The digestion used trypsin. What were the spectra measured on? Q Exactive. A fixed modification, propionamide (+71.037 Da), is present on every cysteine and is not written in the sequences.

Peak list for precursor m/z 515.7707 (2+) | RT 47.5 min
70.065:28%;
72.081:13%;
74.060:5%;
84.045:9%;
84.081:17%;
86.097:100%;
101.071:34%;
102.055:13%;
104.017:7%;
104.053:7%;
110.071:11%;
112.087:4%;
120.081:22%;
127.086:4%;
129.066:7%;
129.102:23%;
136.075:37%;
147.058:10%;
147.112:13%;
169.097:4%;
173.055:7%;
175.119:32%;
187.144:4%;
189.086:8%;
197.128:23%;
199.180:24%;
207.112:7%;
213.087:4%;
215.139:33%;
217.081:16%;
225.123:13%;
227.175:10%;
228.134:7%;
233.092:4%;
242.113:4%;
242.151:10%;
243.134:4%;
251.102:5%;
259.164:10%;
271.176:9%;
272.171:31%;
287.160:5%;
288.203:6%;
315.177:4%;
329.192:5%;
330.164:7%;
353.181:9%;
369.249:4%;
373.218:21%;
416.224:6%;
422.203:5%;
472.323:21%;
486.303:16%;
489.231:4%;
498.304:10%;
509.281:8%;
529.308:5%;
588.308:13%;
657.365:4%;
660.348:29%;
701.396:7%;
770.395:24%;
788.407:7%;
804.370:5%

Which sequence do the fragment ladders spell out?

The precursor at m/z 515.7707, charge 2+, has a neutral mass of 1029.527 Da.

y series from the C-terminal end, starting value H2O + H+ (19.018):
y1 175.119: +156.101 = R
y2 272.171: +97.052 = P
y3 373.218: +101.047 = T
y4 486.303: +113.085 = L/I
y5 660.348: +174.045 = C(+71.04)
y6 788.407: +128.059 = Q
From the final y ion to the whole peptide (MH+): 242.13 = possibly E + L/I, or K + N (order not shown)

These steps get as far as <242.13>QCLTPR, leaving the gaps open. L = Leu or Ile.

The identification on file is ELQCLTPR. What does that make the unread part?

Gap 242.13 -> EL (242.127)
Whole peptide: calculated 1029.528 Da, measured 1029.527.

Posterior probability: 99%
Marked peaks:
175.119,y1
272.171,y2
373.218,y3
486.303,y4
660.348,y5
788.407,y6
243.134,b2
770.395,y6-H2O
225.123,b2-H2O
353.181,b3-H2O
102.055,a1
215.139,a2
242.151,internal LQ
70.065,immonium P
74.060,immonium T
84.045,immonium E-H2O
86.097,immonium L/I
101.071,immonium Q
112.087,immonium R-NH3